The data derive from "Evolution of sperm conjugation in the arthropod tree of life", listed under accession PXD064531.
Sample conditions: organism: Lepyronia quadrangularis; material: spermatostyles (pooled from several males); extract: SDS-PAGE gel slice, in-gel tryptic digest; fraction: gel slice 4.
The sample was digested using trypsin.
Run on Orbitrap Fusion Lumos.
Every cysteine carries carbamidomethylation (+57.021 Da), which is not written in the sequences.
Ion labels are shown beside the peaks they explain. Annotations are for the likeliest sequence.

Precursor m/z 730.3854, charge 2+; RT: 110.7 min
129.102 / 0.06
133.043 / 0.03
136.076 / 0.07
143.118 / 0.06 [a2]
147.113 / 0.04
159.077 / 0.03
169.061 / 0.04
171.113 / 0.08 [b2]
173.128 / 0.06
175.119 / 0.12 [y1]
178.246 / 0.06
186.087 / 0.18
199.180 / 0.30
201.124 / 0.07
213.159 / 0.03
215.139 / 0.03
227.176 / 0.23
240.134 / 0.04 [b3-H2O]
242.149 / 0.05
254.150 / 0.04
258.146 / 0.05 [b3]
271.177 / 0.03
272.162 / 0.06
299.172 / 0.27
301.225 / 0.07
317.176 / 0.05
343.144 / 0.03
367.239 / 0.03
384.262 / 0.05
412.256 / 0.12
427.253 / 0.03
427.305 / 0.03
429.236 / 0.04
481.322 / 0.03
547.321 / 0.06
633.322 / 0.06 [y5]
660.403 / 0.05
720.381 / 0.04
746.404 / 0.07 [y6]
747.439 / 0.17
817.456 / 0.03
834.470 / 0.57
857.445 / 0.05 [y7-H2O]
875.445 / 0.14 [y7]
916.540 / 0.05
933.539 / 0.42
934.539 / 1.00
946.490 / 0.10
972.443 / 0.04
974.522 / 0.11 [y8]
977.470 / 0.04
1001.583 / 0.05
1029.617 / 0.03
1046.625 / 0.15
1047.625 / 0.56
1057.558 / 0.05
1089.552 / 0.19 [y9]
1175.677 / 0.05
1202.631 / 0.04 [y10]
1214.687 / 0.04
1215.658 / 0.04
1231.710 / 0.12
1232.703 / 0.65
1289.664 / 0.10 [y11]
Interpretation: VASLDVELTVEER
How sure: 0.90
Monoisotopic mass: 1458.7566 Da
Error: -0.2 ppm
Share of listed intensity explained: 15%
Backbone bonds with an ion: 8 of 12
Measured neutral mass: 1458.756 Da
Order taken from the database: V1-A2, T9-E12
Further peaks fit a co-eluting peptide: LIGQIVSSITASLR (2+), giving b2 227.176, b4 412.256, y5 547.321, y6 660.403, y7 747.439, y8 834.470, y9 933.539, y10 1046.625, y12 1231.710